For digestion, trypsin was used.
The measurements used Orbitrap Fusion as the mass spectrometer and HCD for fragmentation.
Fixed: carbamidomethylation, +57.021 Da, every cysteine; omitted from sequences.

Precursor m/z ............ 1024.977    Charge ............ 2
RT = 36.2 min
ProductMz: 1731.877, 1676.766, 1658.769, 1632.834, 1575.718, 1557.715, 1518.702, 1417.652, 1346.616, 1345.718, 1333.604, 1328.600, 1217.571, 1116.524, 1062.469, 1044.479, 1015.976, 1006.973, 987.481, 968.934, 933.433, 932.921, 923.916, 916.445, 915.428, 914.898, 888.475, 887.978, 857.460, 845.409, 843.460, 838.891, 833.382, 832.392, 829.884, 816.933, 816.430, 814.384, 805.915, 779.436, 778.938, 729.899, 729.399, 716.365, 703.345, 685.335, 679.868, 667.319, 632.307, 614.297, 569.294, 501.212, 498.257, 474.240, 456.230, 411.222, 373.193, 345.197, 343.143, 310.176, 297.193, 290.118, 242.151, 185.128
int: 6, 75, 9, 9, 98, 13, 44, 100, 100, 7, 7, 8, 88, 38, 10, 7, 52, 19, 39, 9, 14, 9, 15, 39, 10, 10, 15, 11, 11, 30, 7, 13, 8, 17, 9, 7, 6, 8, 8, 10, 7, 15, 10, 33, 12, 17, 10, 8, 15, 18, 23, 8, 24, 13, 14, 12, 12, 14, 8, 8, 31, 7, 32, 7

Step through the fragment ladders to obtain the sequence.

Given a precursor m/z of 1024.977 and a charge of 2+, the neutral mass equals 2047.939 Da.

y ions in order from the C-terminus, measured from water plus a proton (19.018):
y2 310.176: +291.158 = a gap consistent with K + Y
y3 411.222: +101.046 = T
y4 498.257: +87.035 = S
y5 569.294: +71.037 = A
y6 716.365: +147.071 = F
y7 845.409: +129.044 = E
y8 916.445: +71.036 = A
y9 987.481: +71.036 = A
y10 1116.524: +129.043 = E
y11 1217.571: +101.047 = T
y12 1346.616: +129.045 = E
y13 1417.652: +71.036 = A
y14 1518.702: +101.050 = T
y15 1575.718: +57.016 = G
y16 1676.766: +101.048 = T
Spacing between the final y ion and MH+: 372.18 = an unread stretch

Reading from the N-terminal end, the b series starts at a proton (1.007):
b2 185.128: +184.121 = a gap consistent with A + L/I
b3 242.151: +57.023 = G
b4 373.193: +131.042 = M
b5 474.240: +101.047 = T
b7 632.307: +158.067 = a gap consistent with A + S, or G + T
b8 703.345: +71.038 = A
b9 832.392: +129.047 = E
b10 933.433: +101.041 = T
b11 1062.469: +129.036 = E
b? 1333.604: +271.135 = a gap consistent with D + R

What the steps support is [184.121]GMTGTAETEAAEFAST[291.158]; they leave the rest open.

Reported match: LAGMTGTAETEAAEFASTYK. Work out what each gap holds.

Gap 184.121 -> LA (184.121)
Gap 291.158 -> YK (291.158)
Calculated mass 2047.941 Da; observed 2047.939 Da.

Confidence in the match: 99%
Peak assignments: 310.176: y2+ | 411.222: y3+ | 498.257: y4+ | 569.294: y5+ | 716.365: y6+ | 845.409: y7+ | 916.445: y8+ | 987.481: y9+ | 1116.524: y10+ | 1217.571: y11+ | 1346.616: y12+ | 1417.652: y13+ | 1518.702: y14+ | 1575.718: y15+ | 1676.766: y16+ | 838.891: y16++ | 932.921: y18++ | 185.128: b2+ | 242.151: b3+ | 373.193: b4+ | 474.240: b5+ | 632.307: b7+ | 703.345: b8+ | 832.392: b9+ | 933.433: b10+ | 1062.469: b11+ | 1333.604: b14+ | 1328.600: y12-H2O+ | 1557.715: y15-H2O+ | 1658.769: y16-H2O+ | 829.884: y16-H2O++ | 923.916: y18-H2O++ | 456.230: b5-H2O+ | 614.297: b7-H2O+ | 685.335: b8-H2O+ | 814.384: b9-H2O+ | 915.428: b10-H2O+ | 1044.479: b11-H2O+ | 345.197: a4+ | 1015.976: precursor-H2O++ | 290.118: internal GMT